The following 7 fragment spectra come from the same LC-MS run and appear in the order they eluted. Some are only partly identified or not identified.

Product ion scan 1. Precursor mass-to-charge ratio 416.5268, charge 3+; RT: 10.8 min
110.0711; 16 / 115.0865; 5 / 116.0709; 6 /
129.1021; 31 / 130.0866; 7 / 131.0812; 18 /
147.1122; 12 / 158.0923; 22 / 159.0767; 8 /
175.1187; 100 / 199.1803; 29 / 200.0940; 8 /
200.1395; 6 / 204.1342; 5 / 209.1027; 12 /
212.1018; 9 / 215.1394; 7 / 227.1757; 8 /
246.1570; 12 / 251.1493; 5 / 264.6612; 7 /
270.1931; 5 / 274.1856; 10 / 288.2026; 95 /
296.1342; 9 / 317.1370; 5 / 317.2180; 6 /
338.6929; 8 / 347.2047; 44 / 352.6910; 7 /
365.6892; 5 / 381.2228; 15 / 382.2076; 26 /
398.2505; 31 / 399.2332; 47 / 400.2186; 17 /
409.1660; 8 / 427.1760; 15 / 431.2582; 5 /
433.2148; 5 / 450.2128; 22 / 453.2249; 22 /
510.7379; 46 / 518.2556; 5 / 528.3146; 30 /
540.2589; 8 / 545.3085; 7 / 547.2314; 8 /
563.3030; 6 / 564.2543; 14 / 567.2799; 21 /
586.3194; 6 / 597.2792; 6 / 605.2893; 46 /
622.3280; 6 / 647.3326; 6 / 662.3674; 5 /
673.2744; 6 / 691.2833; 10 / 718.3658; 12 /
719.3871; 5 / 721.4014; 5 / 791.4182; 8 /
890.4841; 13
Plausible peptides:
* AHSMLGSNCTAR (confidence 0.99)
Modifications: none | Molecular formula: C48H82N18O17S2 | Precursor mass error: +3.1 ppm | Source protein: HlyD family efflux transporter periplasmic adaptor subunit (Amuc_0359, B2UMZ2) | Position in protein: 302-313 | Precursor neutral mass: 1246.559 Da | Stretches of unproven order: A1-H2
Explained peaks:
110.0711; 16 "immonium H" / 115.0865; 5 "?" / 116.0709; 6 "?" /
129.1021; 31 "?" / 130.0866; 7 "?" / 131.0812; 18 "?" /
147.1122; 12 "?" / 158.0923; 22 "y1-17" / 159.0767; 8 "?" /
175.1187; 100 "y1" / 199.1803; 29 "?" / 200.0940; 8 "?" /
200.1395; 6 "?" / 204.1342; 5 "?" / 209.1027; 12 "b2" /
212.1018; 9 "?" / 215.1394; 7 "?" / 227.1757; 8 "?" /
246.1570; 12 "y2" / 251.1493; 5 "?" / 264.6612; 7 "?" /
270.1931; 5 "?" / 274.1856; 10 "?" / 288.2026; 95 "?" /
296.1342; 9 "b3" / 317.1370; 5 "?" / 317.2180; 6 "?" /
338.6929; 8 "?" / 347.2047; 44 "y3" / 352.6910; 7 "?" /
365.6892; 5 "?" / 381.2228; 15 "?" / 382.2076; 26 "?" /
398.2505; 31 "?" / 399.2332; 47 "?" / 400.2186; 17 "?" /
409.1660; 8 "b4-18" / 427.1760; 15 "b4" / 431.2582; 5 "?" /
433.2148; 5 "?" / 450.2128; 22 "y4" / 453.2249; 22 "?" /
510.7379; 46 "?" / 518.2556; 5 "?" / 528.3146; 30 "?" /
540.2589; 8 "b5" / 545.3085; 7 "?" / 547.2314; 8 "y5-17" /
563.3030; 6 "?" / 564.2543; 14 "y5" / 567.2799; 21 "?" /
586.3194; 6 "?" / 597.2792; 6 "b6" / 605.2893; 46 "?" /
622.3280; 6 "?" / 647.3326; 6 "?" / 662.3674; 5 "?" /
673.2744; 6 "?" / 691.2833; 10 "y7-17" / 718.3658; 12 "?" /
719.3871; 5 "?" / 721.4014; 5 "?" / 791.4182; 8 "?" /
890.4841; 13 "?"
Likely co-fragmented peptide: SAAKVEVDTTVK (3+), giving y1 147.11, b2 159.08, y5 563.30, b6 586.32, y6 662.37, y7 791.42, y8 890.48

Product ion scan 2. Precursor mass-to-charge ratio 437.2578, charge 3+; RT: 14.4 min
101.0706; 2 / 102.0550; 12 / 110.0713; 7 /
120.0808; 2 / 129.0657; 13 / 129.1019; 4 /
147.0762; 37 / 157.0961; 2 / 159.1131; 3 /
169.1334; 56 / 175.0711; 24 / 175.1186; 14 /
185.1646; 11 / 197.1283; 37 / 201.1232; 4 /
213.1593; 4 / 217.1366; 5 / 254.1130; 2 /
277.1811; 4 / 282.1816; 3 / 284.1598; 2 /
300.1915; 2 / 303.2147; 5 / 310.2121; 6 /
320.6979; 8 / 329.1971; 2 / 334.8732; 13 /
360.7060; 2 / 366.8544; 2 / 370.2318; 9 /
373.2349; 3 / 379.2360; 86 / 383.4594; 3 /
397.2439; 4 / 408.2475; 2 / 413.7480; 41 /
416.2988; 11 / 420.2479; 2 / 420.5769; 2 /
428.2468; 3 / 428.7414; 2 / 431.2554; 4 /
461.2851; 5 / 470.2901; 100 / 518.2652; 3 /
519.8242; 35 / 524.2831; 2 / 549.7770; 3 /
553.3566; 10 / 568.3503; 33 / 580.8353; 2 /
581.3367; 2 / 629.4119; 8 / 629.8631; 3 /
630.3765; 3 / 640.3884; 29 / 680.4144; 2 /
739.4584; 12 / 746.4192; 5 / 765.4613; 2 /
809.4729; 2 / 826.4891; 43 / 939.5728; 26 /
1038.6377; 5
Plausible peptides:
* SSPVISVSHLKR (confidence 0.99)
Modifications: none | Molecular formula: C57H100N18O17 | Precursor mass error: +0.1 ppm | Source protein: ABC transporter related (Amuc_0335, B2UMW8) | Position in protein: 2-13 | Precursor neutral mass: 1308.752 Da | Stretches of unproven order: none
Explained peaks:
101.0706; 2 "?" / 102.0550; 12 "?" / 110.0713; 7 "immonium H" /
120.0808; 2 "?" / 129.0657; 13 "?" / 129.1019; 4 "?" /
147.0762; 37 "a2" / 157.0961; 2 "?" / 159.1131; 3 "?" /
169.1334; 56 "internal PV-28" / 175.0711; 24 "b2" / 175.1186; 14 "y1" /
185.1646; 11 "internal VI-28" / 197.1283; 37 "internal PV" / 201.1232; 4 "internal IS" /
213.1593; 4 "internal VI" / 217.1366; 5 "?" / 254.1130; 2 "b3-18" /
277.1811; 4 "y4^2+" / 282.1816; 3 "internal VIS-18" / 284.1598; 2 "internal SPV" /
300.1915; 2 "internal VIS" / 303.2147; 5 "y2" / 310.2121; 6 "internal PVI" /
320.6979; 8 "y5^2+" / 329.1971; 2 "?" / 334.8732; 13 "?" /
360.7060; 2 "?" / 366.8544; 2 "?" / 370.2318; 9 "y6^2+" /
373.2349; 3 "?" / 379.2360; 86 "y10^3+" / 383.4594; 3 "?" /
397.2439; 4 "internal SPVI" / 408.2475; 2 "y11^3+" / 413.7480; 41 "y7^2+" /
416.2988; 11 "y3" / 420.2479; 2 "?" / 420.5769; 2 "?" /
428.2468; 3 "?" / 428.7414; 2 "?" / 431.2554; 4 "precursor-18^3+" /
461.2851; 5 "y8-18^2+" / 470.2901; 100 "y8^2+" / 518.2652; 3 "?" /
519.8242; 35 "y9^2+" / 524.2831; 2 "?" / 549.7770; 3 "?" /
553.3566; 10 "y4" / 568.3503; 33 "y10^2+" / 580.8353; 2 "?" /
581.3367; 2 "?" / 629.4119; 8 "?" / 629.8631; 3 "?" /
630.3765; 3 "?" / 640.3884; 29 "y5" / 680.4144; 2 "?" /
739.4584; 12 "y6" / 746.4192; 5 "?" / 765.4613; 2 "?" /
809.4729; 2 "?" / 826.4891; 43 "y7" / 939.5728; 26 "y8" /
1038.6377; 5 "y9"

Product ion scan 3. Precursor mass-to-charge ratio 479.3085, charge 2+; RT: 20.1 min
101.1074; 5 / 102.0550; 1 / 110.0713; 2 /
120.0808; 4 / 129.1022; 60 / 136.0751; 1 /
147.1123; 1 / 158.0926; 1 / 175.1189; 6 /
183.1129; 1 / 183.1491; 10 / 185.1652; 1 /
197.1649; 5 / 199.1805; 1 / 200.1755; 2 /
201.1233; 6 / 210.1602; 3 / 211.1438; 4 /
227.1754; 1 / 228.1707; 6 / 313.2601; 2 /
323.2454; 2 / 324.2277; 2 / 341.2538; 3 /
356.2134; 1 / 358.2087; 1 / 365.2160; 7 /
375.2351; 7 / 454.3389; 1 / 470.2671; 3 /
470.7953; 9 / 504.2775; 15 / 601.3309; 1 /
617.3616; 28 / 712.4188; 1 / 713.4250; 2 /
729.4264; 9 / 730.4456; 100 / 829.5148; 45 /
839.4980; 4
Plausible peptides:
* KVLLESLR (confidence 0.99)
Modifications: none | Molecular formula: C43H80N12O12 | Precursor mass error: +0.6 ppm | Source protein: Cytidyltransferase-related domain protein (Amuc_1591, B2ULM4) | Position in protein: 57-64 | Precursor neutral mass: 956.602 Da | Stretches of unproven order: S6-L7
Explained peaks:
101.1074; 5 "a1" / 102.0550; 1 "immonium E" / 110.0713; 2 "?" /
120.0808; 4 "?" / 129.1022; 60 "?" / 136.0751; 1 "?" /
147.1123; 1 "?" / 158.0926; 1 "y1-17" / 175.1189; 6 "y1" /
183.1129; 1 "internal SL-18" / 183.1491; 10 "?" / 185.1652; 1 "?" /
197.1649; 5 "?" / 199.1805; 1 "internal LL-28" / 200.1755; 2 "a2" /
201.1233; 6 "internal SL" / 210.1602; 3 "b2-18" / 211.1438; 4 "b2-17" /
227.1754; 1 "internal LL" / 228.1707; 6 "b2" / 313.2601; 2 "a3" /
323.2454; 2 "b3-18" / 324.2277; 2 "b3-17" / 341.2538; 3 "b3" /
356.2134; 1 "?" / 358.2087; 1 "y3-17" / 365.2160; 7 "?" /
375.2351; 7 "y3" / 454.3389; 1 "b4" / 470.2671; 3 "?" /
470.7953; 9 "precursor-17^2+" / 504.2775; 15 "y4" / 601.3309; 1 "?" /
617.3616; 28 "y5" / 712.4188; 1 "?" / 713.4250; 2 "y6-17" /
729.4264; 9 "?" / 730.4456; 100 "y6" / 829.5148; 45 "y7" /
839.4980; 4 "?"

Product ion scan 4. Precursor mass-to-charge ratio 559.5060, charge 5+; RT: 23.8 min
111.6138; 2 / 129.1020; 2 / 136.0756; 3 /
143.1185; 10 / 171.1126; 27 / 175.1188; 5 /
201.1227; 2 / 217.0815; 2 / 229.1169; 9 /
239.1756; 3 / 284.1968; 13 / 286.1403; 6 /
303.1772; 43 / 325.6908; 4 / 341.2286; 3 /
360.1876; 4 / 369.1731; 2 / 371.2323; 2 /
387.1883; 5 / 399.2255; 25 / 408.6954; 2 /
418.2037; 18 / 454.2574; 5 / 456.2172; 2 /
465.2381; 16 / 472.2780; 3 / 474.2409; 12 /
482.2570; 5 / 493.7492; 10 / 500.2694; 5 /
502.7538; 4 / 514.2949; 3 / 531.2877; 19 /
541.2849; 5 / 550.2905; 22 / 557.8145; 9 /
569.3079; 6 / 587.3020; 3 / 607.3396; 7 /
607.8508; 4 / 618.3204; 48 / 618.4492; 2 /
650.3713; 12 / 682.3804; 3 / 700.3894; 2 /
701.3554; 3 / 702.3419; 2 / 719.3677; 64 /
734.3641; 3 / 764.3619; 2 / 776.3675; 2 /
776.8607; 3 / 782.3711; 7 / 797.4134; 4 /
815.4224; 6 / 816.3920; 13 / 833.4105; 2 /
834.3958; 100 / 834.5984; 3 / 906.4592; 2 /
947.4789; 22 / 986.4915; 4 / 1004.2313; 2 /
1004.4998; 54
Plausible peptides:
* KKPVEEVPETDGSAIVSGTEAAVKPVR (confidence 0.90)
Modifications: none | Molecular formula: C121H205N33O42 | Precursor mass error: +0.6 ppm | Source protein: Transcription termination factor Rho (rho, B2UQ10) | Position in protein: 108-134 | Precursor neutral mass: 2792.494 Da | Stretches of unproven order: P3-P8, E9-T10, D11-A14, G18-K24, P25-V26
Explained peaks:
111.6138; 2 "?" / 129.1020; 2 "b2^2+" / 136.0756; 3 "?" /
143.1185; 10 "?" / 171.1126; 27 "?" / 175.1188; 5 "y1" /
201.1227; 2 "?" / 217.0815; 2 "?" / 229.1169; 9 "?" /
239.1756; 3 "?" / 284.1968; 13 "?" / 286.1403; 6 "?" /
303.1772; 43 "b8^3+" / 325.6908; 4 "?" / 341.2286; 3 "?" /
360.1876; 4 "?" / 369.1731; 2 "?" / 371.2323; 2 "y3" /
387.1883; 5 "?" / 399.2255; 25 "?" / 408.6954; 2 "?" /
418.2037; 18 "?" / 454.2574; 5 "b8^2+" / 456.2172; 2 "?" /
465.2381; 16 "?" / 472.2780; 3 "?" / 474.2409; 12 "?" /
482.2570; 5 "?" / 493.7492; 10 "?" / 500.2694; 5 "?" /
502.7538; 4 "?" / 514.2949; 3 "y10^2+" / 531.2877; 19 "?" /
541.2849; 5 "?" / 550.2905; 22 "?" / 557.8145; 9 "y11^2+" /
569.3079; 6 "b10^2+" / 587.3020; 3 "?" / 607.3396; 7 "y12^2+" /
607.8508; 4 "?" / 618.3204; 48 "b11-17^2+" / 618.4492; 2 "?" /
650.3713; 12 "?" / 682.3804; 3 "?" / 700.3894; 2 "?" /
701.3554; 3 "?" / 702.3419; 2 "?" / 719.3677; 64 "?" /
734.3641; 3 "b14^2+" / 764.3619; 2 "?" / 776.3675; 2 "?" /
776.8607; 3 "?" / 782.3711; 7 "?" / 797.4134; 4 "?" /
815.4224; 6 "?" / 816.3920; 13 "?" / 833.4105; 2 "?" /
834.3958; 100 "?" / 834.5984; 3 "?" / 906.4592; 2 "?" /
947.4789; 22 "?" / 986.4915; 4 "?" / 1004.2313; 2 "?" /
1004.4998; 54 "?"
Likely co-fragmented peptide: LGLDTSLDQR (2+), giving b2 171.11, b3 284.20, y3 418.20, b5 500.27, y4 531.29, b6 587.30, y6 719.37, y8 947.48, y9 1004.50

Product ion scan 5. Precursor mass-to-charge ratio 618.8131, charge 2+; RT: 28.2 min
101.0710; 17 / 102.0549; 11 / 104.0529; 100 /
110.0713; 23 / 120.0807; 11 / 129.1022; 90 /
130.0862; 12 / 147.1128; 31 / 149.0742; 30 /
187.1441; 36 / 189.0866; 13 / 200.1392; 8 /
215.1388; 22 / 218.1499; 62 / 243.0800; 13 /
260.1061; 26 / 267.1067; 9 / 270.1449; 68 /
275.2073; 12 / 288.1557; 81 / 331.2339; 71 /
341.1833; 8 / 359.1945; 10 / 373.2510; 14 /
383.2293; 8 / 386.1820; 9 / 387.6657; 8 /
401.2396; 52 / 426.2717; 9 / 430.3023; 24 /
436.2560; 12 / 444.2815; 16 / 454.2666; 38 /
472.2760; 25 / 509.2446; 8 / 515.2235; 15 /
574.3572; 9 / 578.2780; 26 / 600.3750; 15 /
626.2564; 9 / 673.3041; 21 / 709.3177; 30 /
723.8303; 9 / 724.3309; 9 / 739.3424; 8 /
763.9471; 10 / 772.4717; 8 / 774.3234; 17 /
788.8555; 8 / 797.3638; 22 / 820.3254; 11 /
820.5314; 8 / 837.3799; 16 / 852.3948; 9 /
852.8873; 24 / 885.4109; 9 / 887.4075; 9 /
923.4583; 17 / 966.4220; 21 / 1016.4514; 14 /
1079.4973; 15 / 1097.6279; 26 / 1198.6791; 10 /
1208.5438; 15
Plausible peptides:
* EALGGSFLETGR (confidence 0.60)
* something unlisted (confidence 0.40)
Precursor neutral mass: 1235.612 Da
Explained peaks:
101.0710; 17 "?" / 102.0549; 11 "a1" / 104.0529; 100 "?" /
110.0713; 23 "?" / 120.0807; 11 "immonium F" / 129.1022; 90 "?" /
130.0862; 12 "?" / 147.1128; 31 "?" / 149.0742; 30 "?" /
187.1441; 36 "?" / 189.0866; 13 "?" / 200.1392; 8 "?" /
215.1388; 22 "?" / 218.1499; 62 "?" / 243.0800; 13 "?" /
260.1061; 26 "?" / 267.1067; 9 "?" / 270.1449; 68 "?" /
275.2073; 12 "?" / 288.1557; 81 "?" / 331.2339; 71 "?" /
341.1833; 8 "?" / 359.1945; 10 "?" / 373.2510; 14 "?" /
383.2293; 8 "?" / 386.1820; 9 "?" / 387.6657; 8 "?" /
401.2396; 52 "?" / 426.2717; 9 "?" / 430.3023; 24 "?" /
436.2560; 12 "?" / 444.2815; 16 "?" / 454.2666; 38 "?" /
472.2760; 25 "?" / 509.2446; 8 "?" / 515.2235; 15 "?" /
574.3572; 9 "?" / 578.2780; 26 "?" / 600.3750; 15 "?" /
626.2564; 9 "?" / 673.3041; 21 "?" / 709.3177; 30 "?" /
723.8303; 9 "?" / 724.3309; 9 "?" / 739.3424; 8 "?" /
763.9471; 10 "?" / 772.4717; 8 "?" / 774.3234; 17 "?" /
788.8555; 8 "?" / 797.3638; 22 "?" / 820.3254; 11 "?" /
820.5314; 8 "?" / 837.3799; 16 "?" / 852.3948; 9 "?" /
852.8873; 24 "?" / 885.4109; 9 "?" / 887.4075; 9 "?" /
923.4583; 17 "y9" / 966.4220; 21 "?" / 1016.4514; 14 "?" /
1079.4973; 15 "?" / 1097.6279; 26 "?" / 1198.6791; 10 "?" /
1208.5438; 15 "?"

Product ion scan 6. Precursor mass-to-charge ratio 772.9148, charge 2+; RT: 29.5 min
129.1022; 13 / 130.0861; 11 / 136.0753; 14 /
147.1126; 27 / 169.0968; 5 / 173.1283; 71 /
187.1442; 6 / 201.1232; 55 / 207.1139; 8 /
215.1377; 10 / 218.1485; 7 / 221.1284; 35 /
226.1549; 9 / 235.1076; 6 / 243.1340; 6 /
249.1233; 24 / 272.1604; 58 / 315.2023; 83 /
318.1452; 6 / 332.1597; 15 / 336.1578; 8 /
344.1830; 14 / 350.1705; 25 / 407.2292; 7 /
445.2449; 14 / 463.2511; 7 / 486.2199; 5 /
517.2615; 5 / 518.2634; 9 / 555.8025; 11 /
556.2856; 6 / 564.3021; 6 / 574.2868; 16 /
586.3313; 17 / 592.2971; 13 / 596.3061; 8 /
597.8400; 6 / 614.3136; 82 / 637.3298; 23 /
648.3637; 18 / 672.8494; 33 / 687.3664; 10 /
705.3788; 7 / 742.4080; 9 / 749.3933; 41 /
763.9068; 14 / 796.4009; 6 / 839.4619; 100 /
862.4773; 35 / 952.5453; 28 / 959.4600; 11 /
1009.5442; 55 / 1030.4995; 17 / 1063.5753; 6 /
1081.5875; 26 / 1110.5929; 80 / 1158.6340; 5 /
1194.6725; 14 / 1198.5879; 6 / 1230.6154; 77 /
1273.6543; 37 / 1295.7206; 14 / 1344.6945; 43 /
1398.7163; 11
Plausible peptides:
* SIAYTFLYRDPAK (confidence 0.90)
Modifications: none | Molecular formula: C73H109N17O20 | Precursor mass error: +7.5 ppm | Source protein: Phenylalanine--tRNA ligase beta subunit (pheT, B2UP38) | Position in protein: 799-811 | Precursor neutral mass: 1543.815 Da | Stretches of unproven order: S1-I2, R9-D10
Explained peaks:
129.1022; 13 "y1-18" / 130.0861; 11 "y1-17" / 136.0753; 14 "immonium Y" /
147.1126; 27 "y1" / 169.0968; 5 "internal PA" / 173.1283; 71 "a2" /
187.1442; 6 "?" / 201.1232; 55 "b2" / 207.1139; 8 "internal AY-28" /
215.1377; 10 "?" / 218.1485; 7 "y2" / 221.1284; 35 "?" /
226.1549; 9 "?" / 235.1076; 6 "internal AY" / 243.1340; 6 "?" /
249.1233; 24 "?" / 272.1604; 58 "b3" / 315.2023; 83 "y3" /
318.1452; 6 "internal AYT-18" / 332.1597; 15 "?" / 336.1578; 8 "internal AYT" /
344.1830; 14 "?" / 350.1705; 25 "?" / 407.2292; 7 "?" /
445.2449; 14 "?" / 463.2511; 7 "?" / 486.2199; 5 "?" /
517.2615; 5 "?" / 518.2634; 9 "b5-18" / 555.8025; 11 "y9^2+" /
556.2856; 6 "?" / 564.3021; 6 "?" / 574.2868; 16 "?" /
586.3313; 17 "y5" / 592.2971; 13 "?" / 596.3061; 8 "?" /
597.8400; 6 "?" / 614.3136; 82 "?" / 637.3298; 23 "y10^2+" /
648.3637; 18 "?" / 672.8494; 33 "y11^2+" / 687.3664; 10 "?" /
705.3788; 7 "?" / 742.4080; 9 "?" / 749.3933; 41 "y6" /
763.9068; 14 "precursor-18^2+" / 796.4009; 6 "?" / 839.4619; 100 "?" /
862.4773; 35 "y7" / 952.5453; 28 "?" / 959.4600; 11 "?" /
1009.5442; 55 "y8" / 1030.4995; 17 "?" / 1063.5753; 6 "?" /
1081.5875; 26 "?" / 1110.5929; 80 "y9" / 1158.6340; 5 "?" /
1194.6725; 14 "?" / 1198.5879; 6 "?" / 1230.6154; 77 "b10" /
1273.6543; 37 "y10" / 1295.7206; 14 "?" / 1344.6945; 43 "y11" /
1398.7163; 11 "b12"
Likely co-fragmented peptide: TFTLELPKPPSGEK (2+), giving b2 249.12, b3 350.17, b4 463.25, y5 517.26, b5 592.30, y6 614.31, b6 705.38, y7 742.41, y8 839.46, y9 952.55, y10 1081.59, y11 1194.67, y12 1295.72

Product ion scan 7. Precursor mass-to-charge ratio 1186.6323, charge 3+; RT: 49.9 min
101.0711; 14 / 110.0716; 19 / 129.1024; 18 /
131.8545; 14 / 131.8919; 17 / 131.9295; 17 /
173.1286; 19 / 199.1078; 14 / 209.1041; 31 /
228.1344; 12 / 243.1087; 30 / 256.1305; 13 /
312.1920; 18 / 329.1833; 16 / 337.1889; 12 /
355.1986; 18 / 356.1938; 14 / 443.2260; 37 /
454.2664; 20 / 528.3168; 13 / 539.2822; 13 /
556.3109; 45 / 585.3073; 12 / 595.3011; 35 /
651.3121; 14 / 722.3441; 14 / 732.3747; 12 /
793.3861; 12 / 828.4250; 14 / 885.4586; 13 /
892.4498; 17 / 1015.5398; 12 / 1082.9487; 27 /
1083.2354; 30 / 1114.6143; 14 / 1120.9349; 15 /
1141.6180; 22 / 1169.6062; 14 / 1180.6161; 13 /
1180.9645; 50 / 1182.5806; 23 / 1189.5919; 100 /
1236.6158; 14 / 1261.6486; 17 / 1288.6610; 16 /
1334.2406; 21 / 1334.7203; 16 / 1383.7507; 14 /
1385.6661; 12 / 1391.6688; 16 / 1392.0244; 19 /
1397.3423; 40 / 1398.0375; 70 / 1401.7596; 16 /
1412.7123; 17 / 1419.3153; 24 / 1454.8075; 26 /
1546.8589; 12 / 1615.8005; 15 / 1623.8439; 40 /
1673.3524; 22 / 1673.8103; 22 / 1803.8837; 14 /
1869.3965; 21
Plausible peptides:
* HAEEALAAVLESIKEGVQESGKVQIIGFGTFATK (confidence 0.60)
* something unlisted (confidence 0.40)
Precursor neutral mass: 3556.875 Da
Explained peaks:
101.0711; 14 "immonium Q" / 110.0716; 19 "immonium H" / 129.1024; 18 "y1-18" /
131.8545; 14 "?" / 131.8919; 17 "?" / 131.9295; 17 "?" /
173.1286; 19 "?" / 199.1078; 14 "?" / 209.1041; 31 "b2" /
228.1344; 12 "?" / 243.1087; 30 "?" / 256.1305; 13 "?" /
312.1920; 18 "?" / 329.1833; 16 "?" / 337.1889; 12 "?" /
355.1986; 18 "?" / 356.1938; 14 "?" / 443.2260; 37 "?" /
454.2664; 20 "?" / 528.3168; 13 "?" / 539.2822; 13 "?" /
556.3109; 45 "?" / 585.3073; 12 "?" / 595.3011; 35 "?" /
651.3121; 14 "b6" / 722.3441; 14 "b7" / 732.3747; 12 "?" /
793.3861; 12 "b8" / 828.4250; 14 "y8" / 885.4586; 13 "?" /
892.4498; 17 "b9" / 1015.5398; 12 "?" / 1082.9487; 27 "?" /
1083.2354; 30 "?" / 1114.6143; 14 "?" / 1120.9349; 15 "?" /
1141.6180; 22 "?" / 1169.6062; 14 "?" / 1180.6161; 13 "precursor-18^3+" /
1180.9645; 50 "precursor-17^3+" / 1182.5806; 23 "?" / 1189.5919; 100 "?" /
1236.6158; 14 "?" / 1261.6486; 17 "?" / 1288.6610; 16 "?" /
1334.2406; 21 "?" / 1334.7203; 16 "b13" / 1383.7507; 14 "?" /
1385.6661; 12 "?" / 1391.6688; 16 "?" / 1392.0244; 19 "?" /
1397.3423; 40 "?" / 1398.0375; 70 "?" / 1401.7596; 16 "?" /
1412.7123; 17 "?" / 1419.3153; 24 "?" / 1454.8075; 26 "?" /
1546.8589; 12 "?" / 1615.8005; 15 "?" / 1623.8439; 40 "?" /
1673.3524; 22 "?" / 1673.8103; 22 "?" / 1803.8837; 14 "?" /
1869.3965; 21 "?"

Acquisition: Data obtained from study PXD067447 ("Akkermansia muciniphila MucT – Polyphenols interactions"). Derived from Akkermansia muciniphila ATCC BAA-835. The sample: strain: MucT (ATCC BAA-835); material: cells; medium: basal medium; treatment: vehicle control; time: 12 h. Proteins were digested with trypsin. Setup: Orbitrap Exploris 480, HCD.